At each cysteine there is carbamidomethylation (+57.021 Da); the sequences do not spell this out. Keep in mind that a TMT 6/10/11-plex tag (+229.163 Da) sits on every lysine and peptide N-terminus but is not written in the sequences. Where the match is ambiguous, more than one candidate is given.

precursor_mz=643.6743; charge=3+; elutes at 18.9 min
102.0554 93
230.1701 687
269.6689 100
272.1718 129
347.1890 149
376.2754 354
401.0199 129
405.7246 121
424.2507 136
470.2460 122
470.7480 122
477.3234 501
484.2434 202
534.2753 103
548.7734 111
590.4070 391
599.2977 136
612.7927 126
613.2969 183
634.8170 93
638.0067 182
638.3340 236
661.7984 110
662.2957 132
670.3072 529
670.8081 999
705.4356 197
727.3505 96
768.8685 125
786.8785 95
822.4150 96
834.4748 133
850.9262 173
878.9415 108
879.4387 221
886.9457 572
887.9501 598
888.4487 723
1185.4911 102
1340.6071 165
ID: GHREEEQEDLTK
Probability correct: 0.99
Modified residues: only the fixed ones | Intensity explained: 39% | Cleavages seen: 7 of 11 | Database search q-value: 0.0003 | Observed mass: 1928.001 Da
Peak labels:
immonium E: 102.0554
cleaved tag: 230.1701
y1: 376.2754
b2: 424.2507
y2: 477.3234
b6(2+): 484.2434
y3: 590.4070
b8(2+): 612.7927
b8(2+) iso1: 613.2969
b9-NH3(2+): 661.7984
b9-NH3(2+) iso1: 662.2957
b9(2+): 670.3072
y4: 705.4356
y5: 834.4748

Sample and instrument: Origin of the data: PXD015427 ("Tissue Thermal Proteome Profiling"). Taxon: Rattus norvegicus. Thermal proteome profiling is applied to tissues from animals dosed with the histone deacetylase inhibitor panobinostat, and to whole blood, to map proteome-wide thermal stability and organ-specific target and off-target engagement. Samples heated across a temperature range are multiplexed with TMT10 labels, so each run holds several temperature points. enzyme=trypsin. Data were collected with HCD fragmentation on Q Exactive.